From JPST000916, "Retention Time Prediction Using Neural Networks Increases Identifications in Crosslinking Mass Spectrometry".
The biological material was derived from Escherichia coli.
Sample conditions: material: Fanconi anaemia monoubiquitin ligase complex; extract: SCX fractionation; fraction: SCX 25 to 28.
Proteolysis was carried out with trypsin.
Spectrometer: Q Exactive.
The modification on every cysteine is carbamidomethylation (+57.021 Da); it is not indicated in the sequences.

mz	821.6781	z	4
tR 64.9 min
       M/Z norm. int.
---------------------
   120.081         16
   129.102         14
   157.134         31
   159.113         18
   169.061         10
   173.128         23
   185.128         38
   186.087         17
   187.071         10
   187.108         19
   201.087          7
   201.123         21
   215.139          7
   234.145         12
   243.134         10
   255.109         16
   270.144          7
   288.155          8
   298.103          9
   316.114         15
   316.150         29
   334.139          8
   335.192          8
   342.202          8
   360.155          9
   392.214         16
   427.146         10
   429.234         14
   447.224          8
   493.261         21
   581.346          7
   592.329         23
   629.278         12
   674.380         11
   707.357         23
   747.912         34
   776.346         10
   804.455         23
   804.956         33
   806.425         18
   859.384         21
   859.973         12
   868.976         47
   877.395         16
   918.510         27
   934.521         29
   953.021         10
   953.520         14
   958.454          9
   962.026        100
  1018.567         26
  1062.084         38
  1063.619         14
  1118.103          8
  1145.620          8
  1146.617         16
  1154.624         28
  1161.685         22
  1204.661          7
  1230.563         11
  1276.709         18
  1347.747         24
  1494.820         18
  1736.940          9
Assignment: LAEGEEFTVGQSISVELFADVKKVDVTGTSK (confidence 99%)
Formula: C145H235N35O51; Explained intensity: 93%; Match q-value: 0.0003; From protein: Large ribosomal subunit protein uL3 (rplC, P60440); Observed mass: 3282.683 Da; Stretches of unproven order: L1-A2, E3-E6, G10-Q11, V21-K22, S30-K31
Fragment ions: 120.081 imm. F | 129.102 y1-H2O | 157.134 a2 | 159.113 internal-SV-CO | 169.061 internal-EG-H2O | 173.128 internal-TV-CO | 185.128 b2 | 186.087 internal-GQ | 187.071 internal-EG | 187.108 internal-SV | 201.087 internal-AE | 201.123 internal-TV | 215.139 internal-EL-CO | 234.145 y2 | 243.134 internal-EL | 288.155 y6-NH3++ | 298.103 internal-EGE-H2O | 316.114 internal-EGE | 316.150 internal-SVE | 334.139 internal-FAD | 335.192 y3 | 342.202 internal-VEL | 392.214 y4 | 429.234 internal-ISVE | 447.224 internal-LFAD | 493.261 y5 | 581.346 y11++ | 592.329 y6 | 629.278 b6 | 674.380 y13++ | 707.357 y7 | 747.912 y14++ | 776.346 b7 | 804.455 y15++ | 804.956 y15++ 13C | 806.425 y8 | 859.384 b8-H2O | 859.973 y16-H2O++ | 868.976 y16++ | 877.395 b8 | 918.510 y17++ | 934.521 y9 | 953.021 y18-H2O++ | 953.520 y18-NH3++ | 958.454 b9-H2O | 962.026 y18++ | 1018.567 y19++ | 1062.084 y20++ | 1145.620 y22-H2O++ | 1154.624 y22++ | 1161.685 y11 | 1230.563 b12-H2O | 1276.709 y12 | 1347.747 y13 | 1494.820 y14 | 1736.940 y16